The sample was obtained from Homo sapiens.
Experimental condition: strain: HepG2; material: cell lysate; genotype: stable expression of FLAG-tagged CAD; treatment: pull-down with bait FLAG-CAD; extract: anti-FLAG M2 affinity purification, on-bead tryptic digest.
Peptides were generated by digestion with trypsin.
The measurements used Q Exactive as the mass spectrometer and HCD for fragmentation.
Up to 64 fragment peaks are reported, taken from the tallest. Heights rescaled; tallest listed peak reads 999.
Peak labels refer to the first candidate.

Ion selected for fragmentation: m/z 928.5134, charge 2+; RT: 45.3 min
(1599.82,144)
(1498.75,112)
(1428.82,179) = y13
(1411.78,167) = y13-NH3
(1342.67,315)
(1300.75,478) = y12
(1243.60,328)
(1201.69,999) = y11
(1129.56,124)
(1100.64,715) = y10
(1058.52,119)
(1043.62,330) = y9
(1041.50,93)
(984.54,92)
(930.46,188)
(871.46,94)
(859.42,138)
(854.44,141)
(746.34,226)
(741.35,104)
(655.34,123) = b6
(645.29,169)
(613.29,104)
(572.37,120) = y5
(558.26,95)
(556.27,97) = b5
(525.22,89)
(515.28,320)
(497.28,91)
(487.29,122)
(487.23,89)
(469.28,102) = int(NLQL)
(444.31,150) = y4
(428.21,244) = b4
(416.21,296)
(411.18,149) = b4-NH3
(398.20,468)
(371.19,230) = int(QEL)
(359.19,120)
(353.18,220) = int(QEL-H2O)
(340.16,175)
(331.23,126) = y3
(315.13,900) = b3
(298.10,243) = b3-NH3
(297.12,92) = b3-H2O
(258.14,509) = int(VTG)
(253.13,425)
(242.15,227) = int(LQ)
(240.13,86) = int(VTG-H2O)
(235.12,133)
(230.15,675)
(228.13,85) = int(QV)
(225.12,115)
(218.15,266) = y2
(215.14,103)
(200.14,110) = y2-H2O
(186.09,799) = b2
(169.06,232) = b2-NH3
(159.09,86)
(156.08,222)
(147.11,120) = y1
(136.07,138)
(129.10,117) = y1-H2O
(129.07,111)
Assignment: GQELQVTGPFNLQLIAK, very strong
Elemental formula: C84H138N22O25 | Precursor mass error: -4.4 ppm | Backbone bonds with an ion: 12 of 16 | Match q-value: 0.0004 | Protein's organism: Homo sapiens | Precursor neutral mass: 1855.012 Da | Peptide ends: one end was not made by the enzyme | Residues the ladder does not order: G1-Q2, P9-L12